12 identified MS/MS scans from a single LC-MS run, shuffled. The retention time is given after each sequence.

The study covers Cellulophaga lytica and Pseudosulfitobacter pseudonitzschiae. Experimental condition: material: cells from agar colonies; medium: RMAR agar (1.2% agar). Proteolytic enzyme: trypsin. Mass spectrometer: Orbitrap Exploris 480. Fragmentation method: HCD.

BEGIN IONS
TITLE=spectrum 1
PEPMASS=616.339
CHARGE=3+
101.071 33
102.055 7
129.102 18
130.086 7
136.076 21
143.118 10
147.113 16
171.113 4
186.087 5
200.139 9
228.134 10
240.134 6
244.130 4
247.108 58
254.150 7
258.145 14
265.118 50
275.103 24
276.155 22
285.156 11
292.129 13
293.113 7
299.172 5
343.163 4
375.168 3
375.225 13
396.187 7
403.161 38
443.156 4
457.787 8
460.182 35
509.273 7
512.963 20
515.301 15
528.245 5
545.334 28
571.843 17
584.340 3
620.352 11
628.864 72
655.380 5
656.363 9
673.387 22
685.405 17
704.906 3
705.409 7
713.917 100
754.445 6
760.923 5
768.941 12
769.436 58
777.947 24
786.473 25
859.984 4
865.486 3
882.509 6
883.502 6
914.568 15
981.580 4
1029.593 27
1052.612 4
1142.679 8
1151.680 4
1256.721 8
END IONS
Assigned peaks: {"y_1": 147.113, "y_2": 276.155, "y_3": 375.225, "y_5": 545.334, "y_6": 673.387, "y_7": 786.473, "y_8": 914.568, "y_8 2+": 457.787, "y_9": 1029.593, "y_9 2+": 515.301, "y_10": 1142.679, "y_10 2+": 571.843, "y_11": 1256.721, "y_11 2+": 628.864, "y_12 2+": 685.405, "y_13 2+": 713.917, "y_14 2+": 777.947, "b_2": 293.113, "y_1-H2O": 129.102, "y_1-NH3": 130.086, "y_2-H2O": 258.145, "y_6-H2O": 655.380, "y_6-NH3": 656.363, "y_11-NH3 2+": 620.352, "y_13-H2O 2+": 704.906, "y_13-NH3 2+": 705.409, "y_14-H2O 2+": 768.941, "b_2-H2O": 275.103, "b_3-H2O": 403.161, "b_4-H2O": 460.182, "a_1": 102.055, "a_2": 265.118, "internal GI-CO": 143.118, "internal GI": 171.113, "internal QG": 186.087, "internal IN-CO": 200.139, "internal IN": 228.134, "internal DK": 244.130, "internal GIN": 285.156, "internal YQ": 292.129, "internal QGI": 299.172, "internal NLD": 343.163, "imm(Q)": 101.071, "imm(Y)": 136.076}
Leading candidate: EYQGINLDKLQGLVEK
Match confidence: near certain, 99%
Eluted at 34.7 min

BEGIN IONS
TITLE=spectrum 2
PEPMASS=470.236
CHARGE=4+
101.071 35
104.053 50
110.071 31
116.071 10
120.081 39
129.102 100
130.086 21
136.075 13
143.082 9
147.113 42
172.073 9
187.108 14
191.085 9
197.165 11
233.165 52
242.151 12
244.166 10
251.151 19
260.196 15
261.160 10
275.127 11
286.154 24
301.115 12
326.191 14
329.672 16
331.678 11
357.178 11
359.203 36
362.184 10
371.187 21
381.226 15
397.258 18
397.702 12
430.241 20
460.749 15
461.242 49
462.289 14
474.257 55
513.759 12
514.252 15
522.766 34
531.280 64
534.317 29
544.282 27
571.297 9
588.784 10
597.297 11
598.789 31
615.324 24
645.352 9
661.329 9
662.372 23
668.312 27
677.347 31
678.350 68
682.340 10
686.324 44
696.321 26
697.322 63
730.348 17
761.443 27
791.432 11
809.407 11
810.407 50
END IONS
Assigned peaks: {"y_1": 147.113, "y_2": 260.196, "y_3": 397.258, "y_4": 534.317, "y_5": 662.372, "y_6": 761.443, "y_6 2+": 381.226, "y_8 2+": 474.257, "y_9 2+": 531.280, "b_3": 242.151, "b_7": 686.324, "y_1-H2O": 129.102, "y_1-NH3": 130.086, "y_5-NH3": 645.352, "y_9-NH3 2+": 522.766, "b_7-H2O": 668.312, "a_2": 101.071, "internal NGE": 301.115, "internal EVQ": 357.178, "imm(M)": 104.053, "imm(H)": 110.071, "imm(Y)": 136.075}
Leading candidate: GALHGYSMNGEVQHHIK
Match confidence: near certain, 99%
Eluted at 14.7 min

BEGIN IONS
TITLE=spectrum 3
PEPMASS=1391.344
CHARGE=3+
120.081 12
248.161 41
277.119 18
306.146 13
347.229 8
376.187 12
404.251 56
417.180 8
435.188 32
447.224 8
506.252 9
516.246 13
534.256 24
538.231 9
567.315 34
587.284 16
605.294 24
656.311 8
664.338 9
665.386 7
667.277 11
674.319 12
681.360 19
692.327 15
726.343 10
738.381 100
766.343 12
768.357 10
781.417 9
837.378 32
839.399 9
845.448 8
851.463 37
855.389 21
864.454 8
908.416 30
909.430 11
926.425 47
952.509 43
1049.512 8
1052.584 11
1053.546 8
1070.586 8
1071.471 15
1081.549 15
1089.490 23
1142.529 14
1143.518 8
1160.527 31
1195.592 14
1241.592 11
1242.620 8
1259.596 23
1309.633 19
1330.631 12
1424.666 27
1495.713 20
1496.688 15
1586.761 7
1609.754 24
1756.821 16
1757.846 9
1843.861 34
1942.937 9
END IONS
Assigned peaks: {"y_2": 248.161, "y_3": 347.229, "y_4": 404.251, "y_5": 567.315, "y_6": 681.360, "y_7": 738.381, "y_8": 851.463, "y_9": 952.509, "y_10": 1081.549, "y_11": 1195.592, "y_12": 1309.633, "y_13": 1424.666, "y_14": 1495.713, "y_15": 1609.754, "y_17": 1843.861, "b_3": 306.146, "b_4": 435.188, "b_5": 534.256, "b_6": 605.294, "b_7": 692.327, "b_8": 855.389, "b_9": 926.425, "b_10": 1089.490, "b_11": 1160.527, "b_12": 1259.596, "b_13": 1330.631, "b_15": 1586.761, "b_4-H2O": 417.180, "b_5-H2O": 516.246, "b_6-H2O": 587.284, "b_7-H2O": 674.319, "b_8-H2O": 837.378, "b_9-H2O": 908.416, "b_10-H2O": 1071.471, "b_12-H2O": 1241.592, "internal FE": 277.119, "internal FEV": 376.187, "internal AFEV": 447.224, "imm(F)": 120.081}
Leading candidate: SAFEVASYAYAVAQQLGTTVTAVSFNADNNETLGNYGVTK
Match confidence: near certain, 99%
Eluted at 56.7 min

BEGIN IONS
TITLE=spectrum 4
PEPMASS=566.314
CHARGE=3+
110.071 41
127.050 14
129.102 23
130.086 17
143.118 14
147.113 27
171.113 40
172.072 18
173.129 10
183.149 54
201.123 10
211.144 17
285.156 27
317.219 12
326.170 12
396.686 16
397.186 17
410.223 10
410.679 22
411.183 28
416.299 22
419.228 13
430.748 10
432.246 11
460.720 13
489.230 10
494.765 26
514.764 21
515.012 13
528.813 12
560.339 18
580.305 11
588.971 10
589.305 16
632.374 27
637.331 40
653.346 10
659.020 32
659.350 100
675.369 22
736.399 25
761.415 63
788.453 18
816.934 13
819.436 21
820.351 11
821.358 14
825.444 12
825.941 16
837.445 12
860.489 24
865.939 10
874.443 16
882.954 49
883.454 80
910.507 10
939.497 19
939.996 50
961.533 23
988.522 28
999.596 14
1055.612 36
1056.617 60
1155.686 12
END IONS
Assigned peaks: {"y_1": 147.113, "y_3": 416.299, "y_5": 632.374, "y_6": 761.415, "y_7": 860.489, "y_7 2+": 430.748, "y_8": 961.533, "b_5": 580.305, "b_6": 637.331, "b_7": 736.399, "b_8": 837.445, "b_8 2+": 419.228, "y_1-H2O": 129.102, "y_1-NH3": 130.086, "b_8-H2O": 819.436, "b_8-H2O 2+": 410.223, "imm(H)": 110.071}
Leading candidate: HIESLGVTVETDLRK
Match confidence: near certain, 99%
Apparently also in the isolation window: IGNPLDENNHVGPIIDKDAVK [z=4] - b_2 171.113, b_3 285.156, y_3 317.219, y_4 432.246, y_5 560.339, y_6 675.369, y_7 788.453, y_10 1055.612
Eluted at 25.2 min

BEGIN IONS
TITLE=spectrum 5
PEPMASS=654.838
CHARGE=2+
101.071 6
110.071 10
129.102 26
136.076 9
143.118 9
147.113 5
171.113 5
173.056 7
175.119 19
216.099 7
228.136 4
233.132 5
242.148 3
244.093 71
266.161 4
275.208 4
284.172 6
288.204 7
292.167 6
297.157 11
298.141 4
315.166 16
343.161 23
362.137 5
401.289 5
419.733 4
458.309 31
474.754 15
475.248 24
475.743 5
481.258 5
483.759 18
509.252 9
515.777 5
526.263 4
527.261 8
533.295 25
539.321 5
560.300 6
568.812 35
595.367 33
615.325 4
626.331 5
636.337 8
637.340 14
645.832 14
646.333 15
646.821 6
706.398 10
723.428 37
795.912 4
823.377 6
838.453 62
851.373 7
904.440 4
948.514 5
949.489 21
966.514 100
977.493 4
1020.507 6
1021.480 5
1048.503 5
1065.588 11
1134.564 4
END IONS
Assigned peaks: {"y_1": 175.119, "y_2": 288.204, "y_3": 401.289, "y_4": 458.309, "y_5": 595.367, "y_6": 723.428, "y_7": 838.453, "y_7 2+": 419.733, "y_8": 966.514, "y_8 2+": 483.759, "y_9": 1065.588, "y_9 2+": 533.295, "y_10 2+": 568.812, "y_11 2+": 626.331, "b_2": 173.056, "b_3": 244.093, "b_4": 343.161, "b_8": 851.373, "b_10": 1021.480, "b_11": 1134.564, "y_6-NH3": 706.398, "y_8-H2O": 948.514, "y_8-NH3": 949.489, "y_8-H2O 2+": 474.754, "y_8-NH3 2+": 475.248, "y_10-NH3 2+": 560.300, "a_3": 216.099, "a_4": 315.166, "a_8": 823.377, "precursor-H2O 2+": 645.832, "precursor-NH3 2+": 646.333, "internal AV-CO": 143.118, "internal AV": 171.113, "internal VQ": 228.136, "imm(Q)": 101.071, "imm(H)": 110.071}
Leading candidate: GDAVQDQHGLLR
Match confidence: near certain, 99%
Eluted at 16.0 min

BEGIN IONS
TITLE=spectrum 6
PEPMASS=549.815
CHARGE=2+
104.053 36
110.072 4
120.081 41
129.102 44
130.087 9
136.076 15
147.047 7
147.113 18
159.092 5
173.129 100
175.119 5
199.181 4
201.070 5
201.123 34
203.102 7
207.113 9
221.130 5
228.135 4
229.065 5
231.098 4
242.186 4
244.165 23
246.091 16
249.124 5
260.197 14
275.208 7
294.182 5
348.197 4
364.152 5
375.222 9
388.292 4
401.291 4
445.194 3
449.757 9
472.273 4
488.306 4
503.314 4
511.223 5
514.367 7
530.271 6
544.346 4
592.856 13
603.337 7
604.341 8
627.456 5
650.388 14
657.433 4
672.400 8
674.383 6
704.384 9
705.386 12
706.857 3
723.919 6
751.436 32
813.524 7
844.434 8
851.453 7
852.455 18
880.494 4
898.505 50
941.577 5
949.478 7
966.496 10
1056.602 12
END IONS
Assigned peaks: {"y_1": 147.113, "y_2": 275.208, "y_3": 388.292, "y_4": 503.314, "y_5": 650.388, "y_6": 751.436, "y_7": 898.505, "y_7 2+": 449.757, "b_2": 201.123, "y_1-H2O": 129.102, "y_1-NH3": 130.087, "y_7-H2O": 880.494, "a_2": 173.129, "internal FT-CO": 221.130, "internal LK": 242.186, "internal FT": 249.124, "internal TFD": 364.152, "internal FTFD": 511.223, "imm(F)": 120.081}
Leading candidate: SLFTFDLKK
Match confidence: near certain, 99%
Apparently also in the isolation window: MNFTDIDLK [z=2] - b_2 246.091, y_2 260.197, y_3 375.222, y_4 488.306, y_5 603.337, y_6 704.384, y_7 851.453
Eluted at 31.9 min

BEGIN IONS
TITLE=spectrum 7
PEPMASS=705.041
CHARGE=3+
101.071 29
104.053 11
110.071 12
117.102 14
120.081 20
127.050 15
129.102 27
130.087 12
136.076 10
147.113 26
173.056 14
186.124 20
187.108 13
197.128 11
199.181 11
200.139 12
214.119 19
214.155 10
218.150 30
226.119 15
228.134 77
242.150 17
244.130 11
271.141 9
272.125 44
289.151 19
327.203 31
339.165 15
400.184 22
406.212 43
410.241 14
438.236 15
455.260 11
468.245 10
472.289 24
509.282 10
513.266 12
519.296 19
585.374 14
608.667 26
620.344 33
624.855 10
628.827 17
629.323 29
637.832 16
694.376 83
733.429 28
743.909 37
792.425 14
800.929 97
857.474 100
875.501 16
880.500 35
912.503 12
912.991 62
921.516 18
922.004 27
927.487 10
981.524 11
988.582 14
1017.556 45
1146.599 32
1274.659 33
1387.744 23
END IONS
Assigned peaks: {"y_1": 147.113, "y_2": 218.150, "y_4": 406.212, "y_5": 519.296, "y_6": 620.344, "y_7": 733.429, "y_8": 880.500, "y_9": 1017.556, "y_9 2+": 509.282, "y_10": 1146.599, "y_11": 1274.659, "y_11 2+": 637.832, "y_12": 1387.744, "y_12 2+": 694.376, "y_13 2+": 743.909, "y_14 2+": 800.929, "y_15 2+": 857.474, "b_2": 173.056, "b_3": 272.125, "b_4": 400.184, "b_5": 513.266, "y_1-H2O": 129.102, "y_1-NH3": 130.087, "y_2-H2O": 200.139, "y_11-H2O 2+": 628.827, "y_11-NH3 2+": 629.323, "y_14-NH3 2+": 792.425, "y_16-H2O 2+": 912.503, "y_16-NH3 2+": 912.991, "a_3": 244.130, "internal NV-CO": 186.124, "internal NV": 214.119, "internal QL-CO": 214.155, "internal VQ": 228.134, "internal QL": 242.150, "internal LNV": 327.203, "internal VQLN": 455.260, "imm(Q)": 101.071, "imm(M)": 104.053, "imm(H)": 110.071, "imm(F)": 120.081}
Leading candidate: GDVQLNVLQEHFLTIGMAK
Match confidence: near certain, 99%
Eluted at 40.6 min

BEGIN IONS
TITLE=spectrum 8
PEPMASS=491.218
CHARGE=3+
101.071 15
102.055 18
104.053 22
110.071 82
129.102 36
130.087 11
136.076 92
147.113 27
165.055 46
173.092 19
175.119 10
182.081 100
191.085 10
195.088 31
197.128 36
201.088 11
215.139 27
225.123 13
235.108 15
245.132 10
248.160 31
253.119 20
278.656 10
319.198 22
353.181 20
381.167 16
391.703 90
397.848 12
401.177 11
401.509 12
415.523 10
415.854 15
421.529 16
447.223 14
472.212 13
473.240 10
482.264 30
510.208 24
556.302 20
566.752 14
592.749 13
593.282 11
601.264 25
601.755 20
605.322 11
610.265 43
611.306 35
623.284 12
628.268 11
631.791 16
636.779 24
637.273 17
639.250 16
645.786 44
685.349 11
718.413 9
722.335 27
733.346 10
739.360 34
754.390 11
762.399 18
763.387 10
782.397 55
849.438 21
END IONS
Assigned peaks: {"y_1": 182.081, "y_2": 253.119, "b_2": 195.088, "b_3": 381.167, "b_3 2+": 191.085, "b_4": 510.208, "b_5": 639.250, "b_10 2+": 566.752, "b_11 2+": 610.265, "b_12 2+": 645.786, "y_2-H2O": 235.108, "b_8-H2O 2+": 472.212, "b_11-H2O 2+": 601.264, "b_11-NH3 2+": 601.755, "b_12-H2O 2+": 636.779, "b_12-NH3 2+": 637.273, "imm(E)": 102.055, "imm(H)": 110.071, "imm(Y)": 136.076}
Leading candidate: HGWEEGKHNGSAY
Match confidence: near certain, 99%
Eluted at 10.5 min

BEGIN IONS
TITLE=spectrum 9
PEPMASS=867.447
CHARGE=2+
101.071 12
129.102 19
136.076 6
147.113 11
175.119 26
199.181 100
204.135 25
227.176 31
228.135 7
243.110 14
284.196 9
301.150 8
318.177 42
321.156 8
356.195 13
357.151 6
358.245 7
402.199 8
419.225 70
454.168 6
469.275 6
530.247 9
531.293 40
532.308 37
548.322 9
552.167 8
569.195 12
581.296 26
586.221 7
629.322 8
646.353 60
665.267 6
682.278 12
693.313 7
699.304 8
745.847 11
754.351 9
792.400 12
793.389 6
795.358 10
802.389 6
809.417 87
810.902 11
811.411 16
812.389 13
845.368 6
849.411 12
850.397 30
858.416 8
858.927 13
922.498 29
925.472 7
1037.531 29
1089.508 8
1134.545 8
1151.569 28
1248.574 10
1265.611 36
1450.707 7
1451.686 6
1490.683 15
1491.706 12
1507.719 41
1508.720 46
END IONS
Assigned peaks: {"y_1": 147.113, "y_2": 204.135, "y_3": 318.177, "y_4": 419.225, "y_5": 532.308, "y_6": 646.353, "y_7": 809.417, "y_8": 922.498, "y_9": 1037.531, "y_10": 1151.569, "y_11": 1265.611, "y_13": 1450.707, "y_14": 1507.719, "y_14 2+": 754.351, "y_15 2+": 810.902, "b_2": 227.176, "b_3": 284.196, "b_5": 469.275, "b_8": 812.389, "b_9": 925.472, "y_1-H2O": 129.102, "y_3-NH3": 301.150, "y_4-NH3": 402.199, "y_6-NH3": 629.322, "y_10-NH3": 1134.545, "y_11-NH3": 1248.574, "y_14-NH3": 1490.683, "y_14-NH3 2+": 745.847, "y_15-NH3 2+": 802.389, "b_8-NH3": 795.358, "a_2": 199.181, "precursor-NH3 2+": 858.927, "internal NL": 228.135, "internal QN": 243.110, "internal IGGQ": 356.195, "internal QNN": 357.151, "imm(Q)": 101.071, "imm(Y)": 136.076, "y_15 2+ isotope": 811.411, "y_14 isotope": 1508.720}
Leading candidate: IIGGQNNDIYNLTNGK
Match confidence: near certain, 99%
Eluted at 27.9 min

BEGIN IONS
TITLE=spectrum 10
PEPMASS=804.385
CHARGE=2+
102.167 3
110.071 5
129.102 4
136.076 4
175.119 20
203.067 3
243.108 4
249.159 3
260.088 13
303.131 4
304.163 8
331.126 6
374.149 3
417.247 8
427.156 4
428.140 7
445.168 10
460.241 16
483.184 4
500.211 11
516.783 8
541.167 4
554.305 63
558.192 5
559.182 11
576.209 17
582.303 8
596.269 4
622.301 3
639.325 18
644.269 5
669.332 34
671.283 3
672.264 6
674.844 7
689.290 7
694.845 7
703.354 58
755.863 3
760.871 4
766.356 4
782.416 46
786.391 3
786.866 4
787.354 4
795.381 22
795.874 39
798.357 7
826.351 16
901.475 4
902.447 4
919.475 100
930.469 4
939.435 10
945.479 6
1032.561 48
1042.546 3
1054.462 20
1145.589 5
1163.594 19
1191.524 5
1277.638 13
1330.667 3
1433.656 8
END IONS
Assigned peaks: {"y_1": 175.119, "y_2": 304.163, "y_3": 417.247, "y_4": 554.305, "y_5": 669.332, "y_6": 782.416, "y_7": 919.475, "y_7 2+": 460.241, "y_8": 1032.561, "y_8 2+": 516.783, "y_9": 1163.594, "y_9 2+": 582.303, "y_10": 1277.638, "y_10 2+": 639.325, "y_11 2+": 674.844, "y_12 2+": 703.354, "y_13 2+": 760.871, "b_2": 203.067, "b_3": 260.088, "b_4": 331.126, "b_5": 445.168, "b_6": 576.209, "b_7": 689.290, "b_8": 826.351, "b_9": 939.435, "b_10": 1054.462, "b_11": 1191.524, "b_11 2+": 596.269, "b_13": 1433.656, "y_7-NH3": 902.447, "y_9-H2O": 1145.589, "y_11-H2O": 1330.667, "y_12-NH3 2+": 694.845, "b_5-H2O": 427.156, "b_5-NH3": 428.140, "b_6-NH3": 559.182, "b_7-H2O": 671.283, "b_7-NH3": 672.264, "a_4": 303.131, "a_8": 798.357, "precursor-H2O 2+": 795.381, "precursor-NH3 2+": 795.874, "internal GAN": 243.108, "internal GANM": 374.149, "imm(H)": 110.071}
Leading candidate: SDGANMLHLDHLER
Match confidence: near certain, 99%
Eluted at 24.1 min

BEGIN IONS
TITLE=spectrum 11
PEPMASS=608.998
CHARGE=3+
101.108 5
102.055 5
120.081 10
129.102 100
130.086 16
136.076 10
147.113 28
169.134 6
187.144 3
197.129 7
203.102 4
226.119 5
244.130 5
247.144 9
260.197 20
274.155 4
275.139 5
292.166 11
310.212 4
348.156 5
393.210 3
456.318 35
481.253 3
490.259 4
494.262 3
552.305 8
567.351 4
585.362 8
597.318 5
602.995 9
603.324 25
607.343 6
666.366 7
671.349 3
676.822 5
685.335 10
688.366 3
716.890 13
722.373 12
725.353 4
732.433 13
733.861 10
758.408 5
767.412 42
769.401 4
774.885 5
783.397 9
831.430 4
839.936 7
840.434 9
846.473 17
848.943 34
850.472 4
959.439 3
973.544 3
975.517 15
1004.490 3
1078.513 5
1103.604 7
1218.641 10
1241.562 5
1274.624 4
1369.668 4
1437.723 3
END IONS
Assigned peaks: {"y_1": 147.113, "y_2": 260.197, "y_4": 456.318, "y_5": 585.362, "y_6": 732.433, "y_7": 846.473, "y_8": 975.517, "y_9": 1103.604, "y_9 2+": 552.305, "y_10": 1218.641, "y_11 2+": 666.366, "y_12 2+": 716.890, "y_13 2+": 767.412, "y_14 2+": 848.943, "b_2": 292.166, "b_3": 393.210, "b_4": 494.262, "b_5": 607.343, "b_6": 722.373, "b_7": 850.472, "b_8 2+": 490.259, "b_11": 1369.668, "b_11 2+": 685.335, "b_12 2+": 733.861, "b_13 2+": 783.397, "b_14 2+": 839.936, "y_1-H2O": 129.102, "y_1-NH3": 130.086, "y_5-H2O": 567.351, "y_13-H2O 2+": 758.408, "y_14-NH3 2+": 840.434, "b_2-H2O": 274.155, "b_2-NH3": 275.139, "b_8-H2O 2+": 481.253, "b_11-NH3 2+": 676.822, "b_12-NH3 2+": 725.353, "b_13-NH3 2+": 774.885, "b_14-NH3 2+": 831.430, "a_1": 101.108, "precursor-H2O 3+": 602.995, "precursor-NH3 3+": 603.324, "internal PV-CO": 169.134, "internal PV": 197.129, "internal TT": 203.102, "internal DK": 244.130, "internal PVI": 310.212, "imm(E)": 102.055, "imm(F)": 120.081, "imm(Y)": 136.076}
Leading candidate: KYTTIDKENFEPVIK
Match confidence: near certain, 99%
Eluted at 23.2 min

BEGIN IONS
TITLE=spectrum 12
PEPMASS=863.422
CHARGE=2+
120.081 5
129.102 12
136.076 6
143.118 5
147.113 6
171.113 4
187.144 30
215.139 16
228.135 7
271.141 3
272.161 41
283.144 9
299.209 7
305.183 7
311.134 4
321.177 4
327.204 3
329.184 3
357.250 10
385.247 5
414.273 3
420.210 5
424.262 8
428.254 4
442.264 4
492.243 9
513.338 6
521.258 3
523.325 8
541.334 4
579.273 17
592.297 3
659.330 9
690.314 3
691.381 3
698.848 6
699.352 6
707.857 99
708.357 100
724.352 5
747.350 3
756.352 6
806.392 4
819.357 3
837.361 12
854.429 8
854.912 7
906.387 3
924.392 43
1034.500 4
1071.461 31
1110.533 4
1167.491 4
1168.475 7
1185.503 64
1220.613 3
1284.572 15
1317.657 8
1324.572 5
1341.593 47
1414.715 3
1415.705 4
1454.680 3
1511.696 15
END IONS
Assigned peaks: {"y_1": 147.113, "y_3": 321.177, "y_5": 492.243, "y_6": 579.273, "y_8": 837.361, "y_9": 924.392, "y_10": 1071.461, "y_11": 1185.503, "y_12": 1284.572, "y_13": 1341.593, "y_14": 1454.680, "y_15": 1511.696, "y_15 2+": 756.352, "b_2": 215.139, "b_3": 272.161, "b_4": 385.247, "b_5": 442.264, "b_6": 541.334, "y_1-H2O": 129.102, "y_9-H2O": 906.387, "y_11-H2O": 1167.491, "y_11-NH3": 1168.475, "y_13-NH3": 1324.572, "y_15-H2O 2+": 747.350, "b_6-H2O": 523.325, "a_2": 187.144, "a_4": 357.250, "a_5": 414.273, "a_6": 513.338, "precursor-NH3 2+": 854.912, "internal LG-CO": 143.118, "internal LG": 171.113, "internal GLG": 228.135, "internal GVN": 271.141, "internal GLGV": 327.204, "imm(F)": 120.081}
Leading candidate: TLGLGVNFSEESGNSSK
Match confidence: near certain, 99%
Eluted at 29.8 min